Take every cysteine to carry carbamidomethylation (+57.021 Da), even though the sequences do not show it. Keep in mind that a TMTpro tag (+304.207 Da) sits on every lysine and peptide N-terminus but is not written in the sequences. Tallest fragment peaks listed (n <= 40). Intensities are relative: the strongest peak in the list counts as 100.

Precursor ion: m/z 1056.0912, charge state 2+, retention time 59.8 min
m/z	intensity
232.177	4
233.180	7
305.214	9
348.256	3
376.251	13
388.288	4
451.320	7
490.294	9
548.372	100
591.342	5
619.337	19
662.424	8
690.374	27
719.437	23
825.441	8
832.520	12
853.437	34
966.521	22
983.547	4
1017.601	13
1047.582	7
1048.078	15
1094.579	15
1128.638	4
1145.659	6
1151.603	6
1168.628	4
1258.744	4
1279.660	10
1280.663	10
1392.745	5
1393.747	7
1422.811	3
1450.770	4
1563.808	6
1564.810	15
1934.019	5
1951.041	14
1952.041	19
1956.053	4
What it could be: {"ANEAYLQGQLGNPK": 0.99}
Molecular formula: C81[13C]14H153N21[15N]4O28 | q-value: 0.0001 | Observed mass: 2110.168 Da
Assigned peaks: 305.214 is intact tag, 348.256 is a1, 376.251 is b1, 451.320 is y1, 490.294 is b2, 548.372 is y2, 591.342 is a3, 619.337 is b3, 690.374 is b4, 719.437 is y4, 825.441 is a5, 832.520 is y5, 853.437 is b5, 966.521 is b6, 1017.601 is y7, 1047.582 is precursor-NH3^2, 1048.078 is precursor-NH3^2 iso1, 1094.579 is b7, 1128.638 is y8-NH3, 1145.659 is y8, 1151.603 is b8, 1258.744 is y9, 1279.660 is b9, 1280.663 is b9 iso1, 1392.745 is b10, 1393.747 is b10 iso1, 1563.808 is b12

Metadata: The proteins were cleaved with trypsin. Instrument = Orbitrap Fusion Lumos.